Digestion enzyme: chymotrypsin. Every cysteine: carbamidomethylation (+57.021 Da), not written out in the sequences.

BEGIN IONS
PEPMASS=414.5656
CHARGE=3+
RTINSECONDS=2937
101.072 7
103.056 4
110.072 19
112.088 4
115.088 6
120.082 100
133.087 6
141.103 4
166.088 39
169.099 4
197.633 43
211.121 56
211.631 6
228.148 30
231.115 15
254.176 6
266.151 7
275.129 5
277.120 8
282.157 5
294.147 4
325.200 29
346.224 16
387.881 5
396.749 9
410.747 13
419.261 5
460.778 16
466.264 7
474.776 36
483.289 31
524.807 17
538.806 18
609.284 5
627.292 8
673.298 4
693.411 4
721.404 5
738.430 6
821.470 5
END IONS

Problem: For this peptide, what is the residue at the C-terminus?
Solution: Phenylalanine, F.

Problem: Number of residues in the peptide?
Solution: Residues: 10.

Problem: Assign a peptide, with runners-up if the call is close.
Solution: ARPPLREQQF
Match probability: 99%

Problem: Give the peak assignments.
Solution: Q immonium (101.07), R-NH3 immonium (112.09), F immonium (120.08), y1 (166.09), b2-NH3 (211.12), b4 2+ (211.63), b2 (228.15), y2-NH3 (277.12), y2 (294.15), b3 (325.20), b6 2+ (346.22), b7 2+ (410.75), b8-NH3 2+ (466.26), b8 2+ (474.78), b9 2+ (538.81), int. PPLREQ (721.40)